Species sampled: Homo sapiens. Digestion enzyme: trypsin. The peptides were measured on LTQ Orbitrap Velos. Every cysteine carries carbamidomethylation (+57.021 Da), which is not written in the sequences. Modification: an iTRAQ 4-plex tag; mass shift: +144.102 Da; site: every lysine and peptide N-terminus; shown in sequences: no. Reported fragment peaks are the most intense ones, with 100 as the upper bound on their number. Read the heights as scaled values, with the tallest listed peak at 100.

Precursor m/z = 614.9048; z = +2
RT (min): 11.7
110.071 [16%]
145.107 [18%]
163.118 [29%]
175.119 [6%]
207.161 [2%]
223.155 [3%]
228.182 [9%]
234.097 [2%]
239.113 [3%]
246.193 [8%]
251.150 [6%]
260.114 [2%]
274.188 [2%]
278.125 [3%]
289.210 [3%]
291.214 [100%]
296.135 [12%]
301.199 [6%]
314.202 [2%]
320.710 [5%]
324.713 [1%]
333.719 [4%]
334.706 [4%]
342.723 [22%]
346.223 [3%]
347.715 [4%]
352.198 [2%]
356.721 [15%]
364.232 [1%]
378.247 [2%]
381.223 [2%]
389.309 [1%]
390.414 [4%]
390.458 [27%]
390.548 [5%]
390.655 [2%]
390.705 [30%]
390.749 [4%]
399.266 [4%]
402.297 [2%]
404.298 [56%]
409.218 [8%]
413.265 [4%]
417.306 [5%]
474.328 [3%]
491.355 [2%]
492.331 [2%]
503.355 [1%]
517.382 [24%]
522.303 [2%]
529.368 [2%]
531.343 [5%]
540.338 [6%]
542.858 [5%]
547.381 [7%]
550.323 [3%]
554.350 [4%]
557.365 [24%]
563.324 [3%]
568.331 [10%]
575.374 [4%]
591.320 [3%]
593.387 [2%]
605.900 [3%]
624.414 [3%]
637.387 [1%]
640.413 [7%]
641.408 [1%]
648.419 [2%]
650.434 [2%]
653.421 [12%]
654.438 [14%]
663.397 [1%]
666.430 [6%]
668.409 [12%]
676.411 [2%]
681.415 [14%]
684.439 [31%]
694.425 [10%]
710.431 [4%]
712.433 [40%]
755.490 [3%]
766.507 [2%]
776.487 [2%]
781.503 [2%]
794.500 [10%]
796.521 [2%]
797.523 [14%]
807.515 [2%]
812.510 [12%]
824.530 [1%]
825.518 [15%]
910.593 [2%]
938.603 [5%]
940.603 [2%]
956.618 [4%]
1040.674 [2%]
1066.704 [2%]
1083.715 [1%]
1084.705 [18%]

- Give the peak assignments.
  291.214 is y1, 404.298 is y2, 712.433 is b4, 684.439 is a4, 557.365 is b3-18, 517.382 is y3, 110.071 is H immonium, 356.721 is b4^2+, 825.518 is b5, 797.523 is a5, 654.438 is y4, 296.135 is internal-GTH, 812.510 is y6, 794.500 is y6-18, 694.425 is b4-18, 409.218 is internal-GTHL, 547.381 is a3, 251.150 is internal-HL, 417.306 is b1, 938.603 is b6, 413.265 is b5^2+, 347.715 is b4-18^2+, 575.374 is b3, 755.490 is y5, 239.113 is internal-TH, 605.900 is precursor-18^2+, 223.155 is internal-HL-28, 474.328 is b2, 278.125 is internal-GTH-18, 352.198 is internal-THL, 274.188 is y1-17, 378.247 is y5^2+, 389.309 is a1, 364.232 is internal-HLL

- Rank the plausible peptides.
  KGTHLLK
Conf.: 90%

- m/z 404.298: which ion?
  The annotation at m/z 404.298 is y2, which stands for the last 2 residues (LK), charge 1+.

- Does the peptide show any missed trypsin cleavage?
  Count: 1. Location: after K1.

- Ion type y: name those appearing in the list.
  y1, y2, y3, y4, y5 and y6.

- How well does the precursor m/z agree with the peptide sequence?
  Calculation gives m/z 614.9087, hence an error of -6.4 ppm.